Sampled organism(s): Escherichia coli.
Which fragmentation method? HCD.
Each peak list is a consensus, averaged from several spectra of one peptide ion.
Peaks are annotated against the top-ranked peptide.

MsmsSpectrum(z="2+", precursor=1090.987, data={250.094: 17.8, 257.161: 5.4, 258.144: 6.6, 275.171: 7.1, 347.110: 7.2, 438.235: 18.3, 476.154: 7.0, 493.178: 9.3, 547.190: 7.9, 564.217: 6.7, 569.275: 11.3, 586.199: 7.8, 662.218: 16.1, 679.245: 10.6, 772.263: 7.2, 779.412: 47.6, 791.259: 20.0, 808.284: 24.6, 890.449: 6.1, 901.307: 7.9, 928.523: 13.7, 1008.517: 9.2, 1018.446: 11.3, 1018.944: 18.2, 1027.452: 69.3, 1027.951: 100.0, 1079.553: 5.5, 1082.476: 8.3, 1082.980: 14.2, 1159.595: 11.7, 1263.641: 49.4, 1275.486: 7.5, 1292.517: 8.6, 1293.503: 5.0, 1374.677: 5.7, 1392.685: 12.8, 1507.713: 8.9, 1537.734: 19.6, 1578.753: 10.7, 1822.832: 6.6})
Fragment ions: 275.171 [y2 +QK]; 438.235 [y3 +Y]; 569.275 [y4 +M]; 779.412 [y6 +PL]; 1008.517 [y8 +TQ]; 1079.553 [y9 +A]; 1263.641 [y11 +PS]; 1392.685 [y12 +E]; 1507.713 [y13 +D]; 1578.753 [y14 +A]; 257.161 [y2-H2O]; 258.144 [y2-NH3]; 890.449 [y7-NH3]; 1374.677 [y12-H2O]; 586.199 [b5-NH3]; 772.263 [b7-NH3]; 901.307 [b8-NH3]; 1082.476 [p-NH3++]; 1082.980 [p-NH3++ iso1]
ID: [Formyl]-HGHNEADEPSATQPLMYQK
Estimated probability: 0.99
Monoisotopic mass: 2179.9593 Da | Intensity explained: 39% | Bonds covered: 10 of 18 | Protein: 2-oxoglutarate dehydrogenase E1 component (sucA, P0AFG3) | Protein's organism: Escherichia coli | Residues the ladder does not order: H1-E5, P9-S10, T12-Q13, P14-L15, Q18-K19